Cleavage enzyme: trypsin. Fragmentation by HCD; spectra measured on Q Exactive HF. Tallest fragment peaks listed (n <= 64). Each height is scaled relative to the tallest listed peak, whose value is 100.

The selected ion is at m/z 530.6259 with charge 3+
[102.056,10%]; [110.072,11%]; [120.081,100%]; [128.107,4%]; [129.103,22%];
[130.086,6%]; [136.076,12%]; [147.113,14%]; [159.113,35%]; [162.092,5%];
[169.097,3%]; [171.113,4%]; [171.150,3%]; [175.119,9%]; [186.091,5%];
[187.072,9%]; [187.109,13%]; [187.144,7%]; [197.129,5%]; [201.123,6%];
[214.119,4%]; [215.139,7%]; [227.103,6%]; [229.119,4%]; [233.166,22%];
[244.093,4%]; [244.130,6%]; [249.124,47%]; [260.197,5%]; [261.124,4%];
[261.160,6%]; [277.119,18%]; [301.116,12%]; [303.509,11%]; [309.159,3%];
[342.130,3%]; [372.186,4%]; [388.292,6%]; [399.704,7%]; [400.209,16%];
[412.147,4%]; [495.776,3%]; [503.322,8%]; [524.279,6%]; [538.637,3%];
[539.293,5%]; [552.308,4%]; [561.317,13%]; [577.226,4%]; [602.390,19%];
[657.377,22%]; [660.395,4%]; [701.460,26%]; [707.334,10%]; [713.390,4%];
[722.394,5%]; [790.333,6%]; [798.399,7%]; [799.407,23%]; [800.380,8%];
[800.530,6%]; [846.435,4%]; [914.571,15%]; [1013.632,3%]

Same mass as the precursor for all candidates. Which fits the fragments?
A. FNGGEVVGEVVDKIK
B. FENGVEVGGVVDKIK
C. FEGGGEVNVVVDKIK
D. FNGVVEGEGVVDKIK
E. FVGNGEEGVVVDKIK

C - FEGGGEVNVVVDKIK.

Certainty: confident, 99%
Ions assigned:
120.081  F immonium
249.124  a2+
701.460  y6+
657.377  y13++
129.103  y1-H2O+
602.390  y5+
277.119  b2+
914.571  y8+
147.113  y1+
301.116  EGGG internal
102.056  E immonium
187.072  EG internal
503.322  y4+
800.530  y7+
790.333  b8+
244.130  DK internal
388.292  y3+
130.086  y1-NH3+
201.123  EV-CO internal
260.197  y2+
577.226  b6+
229.119  EV internal
214.119  VN internal
244.093  EGG internal
713.390  y14-NH3++
1013.632  y9+